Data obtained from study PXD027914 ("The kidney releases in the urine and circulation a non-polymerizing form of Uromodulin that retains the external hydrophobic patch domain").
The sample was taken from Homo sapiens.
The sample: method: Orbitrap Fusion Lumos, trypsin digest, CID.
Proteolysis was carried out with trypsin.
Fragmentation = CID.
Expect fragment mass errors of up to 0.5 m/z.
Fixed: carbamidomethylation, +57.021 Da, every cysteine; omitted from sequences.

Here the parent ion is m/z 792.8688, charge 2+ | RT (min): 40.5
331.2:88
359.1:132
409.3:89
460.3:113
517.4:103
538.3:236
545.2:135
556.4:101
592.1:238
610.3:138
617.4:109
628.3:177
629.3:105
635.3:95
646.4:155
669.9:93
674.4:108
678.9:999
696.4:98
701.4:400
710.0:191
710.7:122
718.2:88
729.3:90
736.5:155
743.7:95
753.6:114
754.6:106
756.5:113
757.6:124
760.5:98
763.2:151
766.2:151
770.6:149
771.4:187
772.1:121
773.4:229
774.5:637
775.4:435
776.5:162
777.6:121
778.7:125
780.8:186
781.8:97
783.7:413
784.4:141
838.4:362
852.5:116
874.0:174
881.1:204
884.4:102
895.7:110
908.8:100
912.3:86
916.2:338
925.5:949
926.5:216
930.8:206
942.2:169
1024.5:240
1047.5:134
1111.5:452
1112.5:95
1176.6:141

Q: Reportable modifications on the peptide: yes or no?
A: The answer is no.

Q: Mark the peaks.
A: y3 +FSR (409.3), y4 +E (538.3), y5 +Y (701.4), y6 +H (838.4), y7 +S (925.5), y8 +V (1024.5), y9 +S (1111.5), y9 2+ (556.4), y11 2+ +SA (635.3), y12 2+ +S (678.9), y13 2+ +D (736.5), b9 (884.4), b10 +Y (1047.5), b11 +E (1176.6), b8-H2O (729.3), precursor-H2O 2+ (783.7), y7 13C (926.5), y9 13C (1112.5)

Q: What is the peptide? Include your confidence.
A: LDSSASVSHYEFSR [high]

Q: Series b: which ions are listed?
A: b9, b10 and b11.